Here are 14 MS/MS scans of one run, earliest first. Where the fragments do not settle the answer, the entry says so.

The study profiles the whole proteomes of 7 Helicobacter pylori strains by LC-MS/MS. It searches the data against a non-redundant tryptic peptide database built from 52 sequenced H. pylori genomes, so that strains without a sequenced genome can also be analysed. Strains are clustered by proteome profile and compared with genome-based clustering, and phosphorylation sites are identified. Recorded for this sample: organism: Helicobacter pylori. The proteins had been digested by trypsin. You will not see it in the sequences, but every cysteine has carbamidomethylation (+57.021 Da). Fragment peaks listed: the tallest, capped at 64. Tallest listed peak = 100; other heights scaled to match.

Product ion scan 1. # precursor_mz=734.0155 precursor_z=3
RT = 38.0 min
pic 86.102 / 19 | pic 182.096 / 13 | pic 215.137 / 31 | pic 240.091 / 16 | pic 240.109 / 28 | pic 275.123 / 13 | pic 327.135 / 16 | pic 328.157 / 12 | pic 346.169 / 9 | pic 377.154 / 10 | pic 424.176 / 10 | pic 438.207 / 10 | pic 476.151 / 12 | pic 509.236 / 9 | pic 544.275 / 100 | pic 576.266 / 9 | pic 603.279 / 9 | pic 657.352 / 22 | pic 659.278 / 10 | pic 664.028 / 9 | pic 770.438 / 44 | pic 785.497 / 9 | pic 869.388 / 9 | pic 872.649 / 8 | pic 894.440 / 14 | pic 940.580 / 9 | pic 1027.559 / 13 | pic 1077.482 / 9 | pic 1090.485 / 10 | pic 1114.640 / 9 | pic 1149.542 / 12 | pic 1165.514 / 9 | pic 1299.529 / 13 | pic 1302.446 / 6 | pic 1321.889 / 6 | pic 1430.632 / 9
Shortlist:
- NPDSNENPYNTAIIIDPQGK - tentative
Labelled peaks: 544.275: y(5); 657.352: y(6); 770.438: y(7); 327.135: b(3); 1430.632: b(13); 1299.529: b(12)-H2O

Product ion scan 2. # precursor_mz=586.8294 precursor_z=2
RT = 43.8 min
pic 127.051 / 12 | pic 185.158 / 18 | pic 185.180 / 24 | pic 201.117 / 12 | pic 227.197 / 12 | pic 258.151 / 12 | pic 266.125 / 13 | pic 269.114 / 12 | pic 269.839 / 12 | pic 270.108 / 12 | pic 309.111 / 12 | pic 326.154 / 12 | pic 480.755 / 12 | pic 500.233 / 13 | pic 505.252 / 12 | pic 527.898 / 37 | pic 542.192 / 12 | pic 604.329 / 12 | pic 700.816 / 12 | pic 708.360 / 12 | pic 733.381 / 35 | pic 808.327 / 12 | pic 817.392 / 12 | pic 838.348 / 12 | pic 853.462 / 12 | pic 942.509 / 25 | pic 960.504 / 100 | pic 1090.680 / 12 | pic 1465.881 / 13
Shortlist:
- VLNIESELQK - fairly confident
Modifications: none
Explained intensity: 41%
Organism: Helicobacter pylori
Order not fixed by the main ion series: V1-L2, N3-I4, S6-K10
Labelled peaks: 604.329: y(5); 733.381: y(6); 960.504: y(8); 480.755: y(8) 2+; 258.151: y(2)-NH3; 942.509: y(8)-H2O; 185.158: a(2)

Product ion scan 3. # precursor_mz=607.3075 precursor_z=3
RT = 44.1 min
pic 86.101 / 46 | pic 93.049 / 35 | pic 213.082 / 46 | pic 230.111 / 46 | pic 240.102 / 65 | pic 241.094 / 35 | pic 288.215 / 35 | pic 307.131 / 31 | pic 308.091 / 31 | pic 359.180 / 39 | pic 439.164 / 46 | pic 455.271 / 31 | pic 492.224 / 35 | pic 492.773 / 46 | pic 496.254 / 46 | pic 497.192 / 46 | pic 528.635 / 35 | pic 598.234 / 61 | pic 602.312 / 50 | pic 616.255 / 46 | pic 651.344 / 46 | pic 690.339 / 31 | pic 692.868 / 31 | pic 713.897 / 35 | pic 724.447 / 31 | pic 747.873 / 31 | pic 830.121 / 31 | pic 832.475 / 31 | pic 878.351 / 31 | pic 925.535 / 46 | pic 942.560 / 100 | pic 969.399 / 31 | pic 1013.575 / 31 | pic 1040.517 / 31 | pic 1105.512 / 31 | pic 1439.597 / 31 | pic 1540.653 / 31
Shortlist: no confident match

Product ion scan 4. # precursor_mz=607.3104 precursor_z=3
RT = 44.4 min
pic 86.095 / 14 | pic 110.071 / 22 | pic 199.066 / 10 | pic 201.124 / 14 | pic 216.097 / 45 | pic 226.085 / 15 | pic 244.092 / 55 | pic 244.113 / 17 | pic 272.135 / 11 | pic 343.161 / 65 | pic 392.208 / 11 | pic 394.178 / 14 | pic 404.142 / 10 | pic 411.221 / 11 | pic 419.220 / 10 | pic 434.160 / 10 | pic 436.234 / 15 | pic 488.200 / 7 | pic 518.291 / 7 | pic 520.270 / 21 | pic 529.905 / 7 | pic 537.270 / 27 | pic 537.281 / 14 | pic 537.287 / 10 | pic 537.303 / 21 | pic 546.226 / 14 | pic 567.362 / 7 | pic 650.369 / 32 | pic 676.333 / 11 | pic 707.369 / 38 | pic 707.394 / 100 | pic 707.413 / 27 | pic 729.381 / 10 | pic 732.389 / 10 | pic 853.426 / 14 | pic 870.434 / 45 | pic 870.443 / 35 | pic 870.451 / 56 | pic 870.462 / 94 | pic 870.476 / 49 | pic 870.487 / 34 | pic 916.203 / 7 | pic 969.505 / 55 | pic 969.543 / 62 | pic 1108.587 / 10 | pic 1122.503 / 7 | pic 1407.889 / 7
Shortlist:
- NEMLIRIY[Phospho]GIAFATK - fairly confident
Modifications: phosphorylation on Y8
Explained intensity: 24%
Organism: Helicobacter pylori
Order not fixed by the main ion series: M3-L4, I5-I7, A11-K15
Labelled peaks: 537.303: y(5); 650.369: y(6); 707.413: y(7); 853.426: y(14) 2+; 244.092: b(2); 488.200: b(4); 870.487: b(7); 520.270: y(5)-NH3; 226.085: b(2)-H2O; 216.097: a(2); 86.095: imm(L/I)

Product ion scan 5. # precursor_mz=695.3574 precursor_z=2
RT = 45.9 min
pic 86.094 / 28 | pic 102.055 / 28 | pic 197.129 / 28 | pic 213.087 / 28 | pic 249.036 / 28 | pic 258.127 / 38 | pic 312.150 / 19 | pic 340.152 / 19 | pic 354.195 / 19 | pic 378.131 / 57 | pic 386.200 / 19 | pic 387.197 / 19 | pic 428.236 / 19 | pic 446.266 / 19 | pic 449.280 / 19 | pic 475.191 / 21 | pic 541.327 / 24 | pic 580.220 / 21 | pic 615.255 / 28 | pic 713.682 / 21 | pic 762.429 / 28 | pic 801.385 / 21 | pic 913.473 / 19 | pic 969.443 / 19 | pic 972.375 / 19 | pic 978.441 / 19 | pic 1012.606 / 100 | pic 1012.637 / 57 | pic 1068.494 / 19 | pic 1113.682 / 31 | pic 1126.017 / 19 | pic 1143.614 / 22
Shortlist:
- M[Oxidation]ETPIVSGIALDK - fairly confident
Modifications: oxidation on M1
Explained intensity: 43%
Organism: Helicobacter pylori
Order not fixed by the main ion series: M1-E2, I5-I9, A10-K13
Labelled peaks: 446.266: y(4); 1012.606: y(10); 1113.682: y(11); 378.131: b(3); 475.191: b(4); 428.236: y(4)-H2O; 541.327: y(5)-H2O; 449.280: y(9)-H2O 2+; 213.087: b(2)-CH4SO; 86.094: imm(L/I); 102.055: imm(E)

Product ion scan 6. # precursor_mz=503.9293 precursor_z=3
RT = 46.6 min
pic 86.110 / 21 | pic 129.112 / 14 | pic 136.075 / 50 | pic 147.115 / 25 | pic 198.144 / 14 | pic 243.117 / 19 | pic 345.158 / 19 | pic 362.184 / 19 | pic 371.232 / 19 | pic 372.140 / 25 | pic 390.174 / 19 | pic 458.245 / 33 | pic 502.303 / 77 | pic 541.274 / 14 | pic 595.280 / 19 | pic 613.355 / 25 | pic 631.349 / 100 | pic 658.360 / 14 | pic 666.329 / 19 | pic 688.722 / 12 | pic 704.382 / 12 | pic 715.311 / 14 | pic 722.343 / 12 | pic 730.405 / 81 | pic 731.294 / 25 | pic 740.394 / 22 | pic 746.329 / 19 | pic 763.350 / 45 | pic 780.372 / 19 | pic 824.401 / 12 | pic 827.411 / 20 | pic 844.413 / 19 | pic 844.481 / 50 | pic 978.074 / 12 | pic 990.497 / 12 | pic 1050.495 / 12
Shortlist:
- IGANFYNVENQIK - fairly confident
Modifications: none
Explained intensity: 47%
Organism: Helicobacter pylori
Order not fixed by the main ion series: I1-Y6, N10-I12
Labelled peaks: 147.115: y(1); 502.303: y(4); 631.349: y(5); 730.405: y(6); 666.329: b(6); 780.372: b(7); 371.232: y(3)-NH3; 763.350: b(7)-NH3; 990.497: b(9)-H2O; 136.075: imm(Y)

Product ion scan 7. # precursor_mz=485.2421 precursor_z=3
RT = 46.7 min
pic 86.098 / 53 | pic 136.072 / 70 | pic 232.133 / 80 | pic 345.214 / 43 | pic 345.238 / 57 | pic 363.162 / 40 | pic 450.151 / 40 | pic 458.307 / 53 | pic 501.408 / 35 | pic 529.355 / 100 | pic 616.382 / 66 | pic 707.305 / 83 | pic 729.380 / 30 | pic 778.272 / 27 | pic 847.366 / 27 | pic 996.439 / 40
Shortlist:
- YAQSGAEMSALLGR - confident
Modifications: none
Explained intensity: 78%
Organism: Helicobacter pylori
Order not fixed by the main ion series: Y1-Q3, S4-E7, G13-R14
Labelled peaks: 232.133: y(2); 345.214: y(3); 458.307: y(4); 529.355: y(5); 616.382: y(6); 363.162: b(3); 707.305: b(7); 996.439: b(10); 729.380: y(7)-H2O; 136.072: a(1); 86.098: imm(L/I)

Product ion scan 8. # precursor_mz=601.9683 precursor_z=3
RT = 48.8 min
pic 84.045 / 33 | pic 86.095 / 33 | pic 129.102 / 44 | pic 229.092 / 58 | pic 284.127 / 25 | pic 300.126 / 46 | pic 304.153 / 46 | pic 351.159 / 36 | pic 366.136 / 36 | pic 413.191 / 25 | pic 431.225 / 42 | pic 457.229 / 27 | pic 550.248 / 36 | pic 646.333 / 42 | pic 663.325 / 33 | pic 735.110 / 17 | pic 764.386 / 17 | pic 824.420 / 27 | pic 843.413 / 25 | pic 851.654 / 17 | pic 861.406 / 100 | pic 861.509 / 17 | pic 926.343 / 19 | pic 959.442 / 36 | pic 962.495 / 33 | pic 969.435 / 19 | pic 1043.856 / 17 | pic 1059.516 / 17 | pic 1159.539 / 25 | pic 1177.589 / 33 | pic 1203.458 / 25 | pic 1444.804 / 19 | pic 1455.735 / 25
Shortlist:
- NNATILTNTPTLMDER - confident
Modifications: none
Explained intensity: 58%
Order not fixed by the main ion series: T4-L6, T7-N8, M13-D14, E15-R16
Labelled peaks: 304.153: y(2); 550.248: y(4); 663.325: y(5); 764.386: y(6); 861.406: y(7); 431.225: y(7) 2+; 962.495: y(8); 1177.589: y(10); 229.092: b(2); 300.126: b(3); 843.413: y(7)-H2O; 1059.516: y(9)-NH3; 1159.539: y(10)-H2O; 824.420: b(8)-H2O; 84.045: imm(E-H2O); 86.095: imm(L/I)

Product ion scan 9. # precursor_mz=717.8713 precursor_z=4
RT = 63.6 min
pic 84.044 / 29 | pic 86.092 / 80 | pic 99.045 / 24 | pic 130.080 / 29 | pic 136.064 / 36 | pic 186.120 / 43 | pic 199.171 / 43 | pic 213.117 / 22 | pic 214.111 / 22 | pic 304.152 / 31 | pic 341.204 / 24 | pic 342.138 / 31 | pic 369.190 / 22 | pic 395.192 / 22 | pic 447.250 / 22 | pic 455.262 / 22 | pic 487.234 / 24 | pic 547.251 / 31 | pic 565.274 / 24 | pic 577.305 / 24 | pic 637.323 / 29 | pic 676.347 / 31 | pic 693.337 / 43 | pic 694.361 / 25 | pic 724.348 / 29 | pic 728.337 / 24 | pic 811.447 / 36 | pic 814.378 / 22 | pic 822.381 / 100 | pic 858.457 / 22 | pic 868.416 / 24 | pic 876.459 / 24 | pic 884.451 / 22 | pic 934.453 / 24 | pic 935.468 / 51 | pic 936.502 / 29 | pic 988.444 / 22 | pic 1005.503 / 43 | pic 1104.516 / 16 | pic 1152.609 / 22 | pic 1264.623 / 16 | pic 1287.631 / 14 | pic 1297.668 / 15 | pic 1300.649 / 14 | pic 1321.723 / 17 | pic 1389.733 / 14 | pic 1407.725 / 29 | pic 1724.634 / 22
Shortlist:
- IIGYENVSLGTNSISNASLIEQFNER - fairly confident
Modifications: none
Explained intensity: 30%
Organism: Helicobacter pylori
Order not fixed by the main ion series: I1-Y4, E5-S8, L9-I14, S15-L19, F23-N24, E25-R26
Labelled peaks: 304.152: y(2); 565.274: y(4); 693.337: y(5); 822.381: y(6); 935.468: y(7); 1407.725: y(12); 447.250: b(4); 876.459: b(8); 547.251: y(4)-H2O; 1389.733: y(12)-H2O; 858.457: b(8)-H2O; 84.044: imm(E-H2O)

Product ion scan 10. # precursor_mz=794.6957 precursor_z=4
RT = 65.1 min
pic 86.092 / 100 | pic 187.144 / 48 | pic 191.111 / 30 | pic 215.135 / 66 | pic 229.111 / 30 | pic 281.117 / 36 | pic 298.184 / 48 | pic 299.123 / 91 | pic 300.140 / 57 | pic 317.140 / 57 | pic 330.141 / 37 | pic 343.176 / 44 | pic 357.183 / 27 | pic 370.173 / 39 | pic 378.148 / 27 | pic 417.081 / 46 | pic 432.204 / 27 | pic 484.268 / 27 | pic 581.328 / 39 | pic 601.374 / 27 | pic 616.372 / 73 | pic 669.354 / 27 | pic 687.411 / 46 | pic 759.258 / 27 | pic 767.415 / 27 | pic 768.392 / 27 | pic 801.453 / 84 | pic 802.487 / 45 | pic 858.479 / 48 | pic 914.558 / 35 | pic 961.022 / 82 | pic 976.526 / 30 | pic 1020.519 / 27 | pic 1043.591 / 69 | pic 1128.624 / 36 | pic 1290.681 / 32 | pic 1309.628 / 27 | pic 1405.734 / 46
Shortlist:
- TLTISYNKARQEAITTELVEINAGVEALK - fairly confident
Modifications: none
Explained intensity: 37%
Organism: Helicobacter pylori
Order not fixed by the main ion series: T1-L2, T3-E12, A13-E17, L18-V19, G24-K29
Labelled peaks: 616.372: y(6); 687.411: y(7); 801.453: y(8); 914.558: y(9); 1043.591: y(10); 215.135: b(2); 1405.734: b(12); 961.022: b(17) 2+; 298.184: b(3)-H2O; 187.144: a(2); 357.183: int. EIN

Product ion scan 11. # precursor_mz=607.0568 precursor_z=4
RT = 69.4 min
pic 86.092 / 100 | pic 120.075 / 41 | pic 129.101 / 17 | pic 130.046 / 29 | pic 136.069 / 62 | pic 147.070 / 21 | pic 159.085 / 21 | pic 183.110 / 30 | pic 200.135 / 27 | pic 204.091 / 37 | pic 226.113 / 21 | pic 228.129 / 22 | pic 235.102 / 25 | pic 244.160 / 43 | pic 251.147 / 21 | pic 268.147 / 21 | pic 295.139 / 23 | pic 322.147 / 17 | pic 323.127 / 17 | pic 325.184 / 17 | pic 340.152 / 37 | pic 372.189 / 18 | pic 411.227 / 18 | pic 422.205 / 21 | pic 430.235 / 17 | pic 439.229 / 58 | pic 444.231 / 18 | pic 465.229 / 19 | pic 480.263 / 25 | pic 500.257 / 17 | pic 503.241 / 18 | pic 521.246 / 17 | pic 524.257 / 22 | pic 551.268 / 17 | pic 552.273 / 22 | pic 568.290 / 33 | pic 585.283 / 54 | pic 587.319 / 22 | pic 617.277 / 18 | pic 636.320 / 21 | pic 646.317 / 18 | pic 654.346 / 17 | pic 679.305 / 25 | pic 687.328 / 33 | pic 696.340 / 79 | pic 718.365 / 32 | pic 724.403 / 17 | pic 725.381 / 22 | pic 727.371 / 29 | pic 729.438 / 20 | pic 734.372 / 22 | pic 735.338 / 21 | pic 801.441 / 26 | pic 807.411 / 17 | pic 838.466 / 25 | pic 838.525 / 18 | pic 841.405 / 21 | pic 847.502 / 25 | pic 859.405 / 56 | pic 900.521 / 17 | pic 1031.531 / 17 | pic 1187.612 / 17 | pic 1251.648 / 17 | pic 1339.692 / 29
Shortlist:
- NPQVEQYLNSLTTHLHQAFGQ - confident
Modifications: none
Explained intensity: 25%
Organism: Helicobacter pylori
Order not fixed by the main ion series: N1-V4, S10-L15, H16-Q17, A18-Q21
Labelled peaks: 422.205: y(4); 687.328: y(6); 1339.692: y(12); 727.371: y(13) 2+; 439.229: b(4); 568.290: b(5); 696.340: b(6); 859.405: b(7); 718.365: y(13)-H2O 2+; 322.147: b(3)-H2O; 679.305: b(6)-NH3; 841.405: b(7)-H2O

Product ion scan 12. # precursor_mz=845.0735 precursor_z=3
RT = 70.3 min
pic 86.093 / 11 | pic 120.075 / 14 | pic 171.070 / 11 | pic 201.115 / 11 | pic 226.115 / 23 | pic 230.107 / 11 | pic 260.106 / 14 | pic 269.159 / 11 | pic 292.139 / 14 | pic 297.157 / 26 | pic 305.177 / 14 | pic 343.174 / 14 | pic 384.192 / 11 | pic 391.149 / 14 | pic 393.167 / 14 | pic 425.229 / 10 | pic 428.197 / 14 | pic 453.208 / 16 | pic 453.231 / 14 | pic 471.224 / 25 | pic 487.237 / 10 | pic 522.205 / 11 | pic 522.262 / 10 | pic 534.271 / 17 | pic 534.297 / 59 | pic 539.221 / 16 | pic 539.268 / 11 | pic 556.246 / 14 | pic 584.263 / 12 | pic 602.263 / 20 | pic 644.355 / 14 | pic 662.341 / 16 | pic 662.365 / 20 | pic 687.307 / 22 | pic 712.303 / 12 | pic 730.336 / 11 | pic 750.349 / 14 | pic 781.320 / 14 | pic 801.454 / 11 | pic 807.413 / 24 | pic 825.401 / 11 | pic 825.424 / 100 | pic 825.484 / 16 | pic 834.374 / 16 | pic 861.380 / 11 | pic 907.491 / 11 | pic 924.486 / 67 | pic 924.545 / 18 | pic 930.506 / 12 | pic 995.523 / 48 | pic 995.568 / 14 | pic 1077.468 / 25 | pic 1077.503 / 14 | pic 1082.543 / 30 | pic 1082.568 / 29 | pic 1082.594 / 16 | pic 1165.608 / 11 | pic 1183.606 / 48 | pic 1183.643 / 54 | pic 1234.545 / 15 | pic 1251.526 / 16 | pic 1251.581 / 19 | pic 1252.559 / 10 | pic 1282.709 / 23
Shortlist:
- SSPAGAMGAMFNEVTSAVYQTQGTK - confident
Modifications: none
Explained intensity: 49%
Order not fixed by the main ion series: S1-A4, G5-A6, G8-A9, F11-E13, T21-Q22, G23-K25
Labelled peaks: 305.177: y(3); 534.297: y(5); 662.341: y(6); 825.401: y(7); 924.486: y(8); 995.523: y(9); 1082.543: y(10); 1183.606: y(11); 1282.709: y(12); 343.174: b(4); 471.224: b(6); 602.263: b(7); 730.336: b(9); 861.380: b(10); 1251.526: b(13); 644.355: y(6)-H2O; 807.413: y(7)-H2O; 907.491: y(8)-NH3; 1165.608: y(11)-H2O; 453.208: b(6)-H2O; 584.263: b(7)-H2O; 712.303: b(9)-H2O; 1234.545: b(13)-NH3; 260.106: int. GAM; 297.157: int. PAGA; 391.149: int. MGAM; 393.167: int. MFN; 428.197: int. PAGAM; 522.205: int. MFNE

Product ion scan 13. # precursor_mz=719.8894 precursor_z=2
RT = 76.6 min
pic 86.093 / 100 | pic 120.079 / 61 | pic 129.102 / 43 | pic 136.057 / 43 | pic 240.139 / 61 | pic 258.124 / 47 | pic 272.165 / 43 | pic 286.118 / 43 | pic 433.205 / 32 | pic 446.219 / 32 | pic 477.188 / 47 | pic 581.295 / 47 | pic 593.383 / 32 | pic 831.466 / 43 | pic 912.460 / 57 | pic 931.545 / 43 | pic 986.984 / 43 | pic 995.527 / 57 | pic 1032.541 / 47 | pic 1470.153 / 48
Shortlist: not identified

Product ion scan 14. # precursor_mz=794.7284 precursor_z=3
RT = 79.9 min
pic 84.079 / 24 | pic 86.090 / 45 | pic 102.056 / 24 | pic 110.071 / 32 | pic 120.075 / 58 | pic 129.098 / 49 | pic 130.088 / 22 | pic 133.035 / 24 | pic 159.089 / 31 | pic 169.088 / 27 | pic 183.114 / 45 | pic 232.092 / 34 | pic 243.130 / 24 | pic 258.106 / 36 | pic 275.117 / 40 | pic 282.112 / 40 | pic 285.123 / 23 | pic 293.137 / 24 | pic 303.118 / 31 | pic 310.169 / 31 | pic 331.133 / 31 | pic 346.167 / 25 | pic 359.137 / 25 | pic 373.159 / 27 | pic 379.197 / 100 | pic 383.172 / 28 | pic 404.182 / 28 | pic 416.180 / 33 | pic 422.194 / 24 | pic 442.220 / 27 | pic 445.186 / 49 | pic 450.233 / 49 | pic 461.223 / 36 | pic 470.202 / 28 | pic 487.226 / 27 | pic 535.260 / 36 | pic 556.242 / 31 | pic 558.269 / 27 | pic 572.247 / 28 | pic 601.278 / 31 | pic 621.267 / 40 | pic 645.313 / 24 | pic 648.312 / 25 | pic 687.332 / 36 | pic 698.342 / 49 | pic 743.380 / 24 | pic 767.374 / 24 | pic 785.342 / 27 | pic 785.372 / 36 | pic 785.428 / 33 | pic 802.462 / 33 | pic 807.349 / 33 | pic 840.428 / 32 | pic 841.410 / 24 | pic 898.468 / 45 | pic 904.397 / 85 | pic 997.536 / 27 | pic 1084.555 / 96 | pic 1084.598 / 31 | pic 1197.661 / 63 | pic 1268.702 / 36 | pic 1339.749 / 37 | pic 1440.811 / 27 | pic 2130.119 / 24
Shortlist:
- [Gln->pyro-Glu]-QVVCAASDGATAALSVISYLEHH - confident
Modifications: cyclisation to pyroglutamate on the N-terminus
Explained intensity: 35%
Organism: Helicobacter pylori
Order not fixed by the main ion series: Q1-V3, A5-A10
Labelled peaks: 293.137: y(2); 422.194: y(3); 535.260: y(4); 698.342: y(5); 785.372: y(6); 898.468: y(7); 997.536: y(8); 1084.555: y(9); 1197.661: y(10); 1268.702: y(11); 1339.749: y(12); 1440.811: y(13); 310.169: b(3); 470.202: b(4); 404.182: y(3)-H2O; 767.374: y(6)-H2O; 183.114: a(2); 442.220: a(4); 303.118: int. CAA; 331.133: int. ASDG; 102.056: imm(E); 110.071: imm(H)